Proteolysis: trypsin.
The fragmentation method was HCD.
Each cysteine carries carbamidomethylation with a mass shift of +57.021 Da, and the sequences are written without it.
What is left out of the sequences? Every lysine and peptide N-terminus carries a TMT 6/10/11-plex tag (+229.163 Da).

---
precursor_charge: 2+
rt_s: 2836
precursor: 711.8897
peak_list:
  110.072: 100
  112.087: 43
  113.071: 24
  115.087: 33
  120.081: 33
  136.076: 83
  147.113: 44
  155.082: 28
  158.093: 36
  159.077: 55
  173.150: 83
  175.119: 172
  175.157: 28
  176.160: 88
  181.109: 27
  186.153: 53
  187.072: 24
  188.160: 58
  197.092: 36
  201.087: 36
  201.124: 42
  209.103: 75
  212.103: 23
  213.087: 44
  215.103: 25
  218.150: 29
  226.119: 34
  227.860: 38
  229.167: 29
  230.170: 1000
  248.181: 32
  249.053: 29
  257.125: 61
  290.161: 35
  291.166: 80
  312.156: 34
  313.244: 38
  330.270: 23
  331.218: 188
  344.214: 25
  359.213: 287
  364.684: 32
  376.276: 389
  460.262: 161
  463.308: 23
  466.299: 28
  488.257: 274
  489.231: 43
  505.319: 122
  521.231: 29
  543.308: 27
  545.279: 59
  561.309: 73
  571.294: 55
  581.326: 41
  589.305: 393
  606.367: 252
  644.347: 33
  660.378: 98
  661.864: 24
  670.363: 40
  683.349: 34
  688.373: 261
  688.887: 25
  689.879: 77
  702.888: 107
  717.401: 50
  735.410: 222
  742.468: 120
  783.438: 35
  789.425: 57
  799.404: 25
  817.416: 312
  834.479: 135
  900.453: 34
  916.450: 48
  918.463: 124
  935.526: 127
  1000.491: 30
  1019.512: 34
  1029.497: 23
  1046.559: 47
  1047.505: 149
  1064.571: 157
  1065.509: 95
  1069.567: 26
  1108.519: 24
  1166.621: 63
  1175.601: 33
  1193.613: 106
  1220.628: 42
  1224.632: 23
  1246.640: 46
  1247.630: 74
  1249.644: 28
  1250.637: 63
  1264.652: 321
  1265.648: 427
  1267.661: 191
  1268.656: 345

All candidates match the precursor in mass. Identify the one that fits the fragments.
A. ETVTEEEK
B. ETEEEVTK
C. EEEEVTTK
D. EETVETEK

Selected: D, EETVETEK. Matched b and y ion counts: 9 for A, 7 for B, 6 for C and 14 for D.

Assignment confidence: secure
Matched peaks: 376.276 (y1), 505.319 (y2), 606.367 (y3), 735.410 (y4), 834.479 (y5), 935.526 (y6), 1064.571 (y7), 359.213 (b1), 488.257 (b2), 589.305 (b3), 688.373 (b4), 817.416 (b5), 918.463 (b6), 1047.505 (b7), 717.401 (y4-H2O), 1046.559 (y7-H2O), 571.294 (b3-H2O), 670.363 (b4-H2O), 799.404 (b5-H2O), 900.453 (b6-H2O), 1029.497 (b7-H2O), 331.218 (a1), 460.262 (a2), 561.309 (a3), 660.378 (a4), 789.425 (a5), 1019.512 (a7), 702.888 (p-H2O++), 201.124 (internal TV), 230.170 (cleaved tag)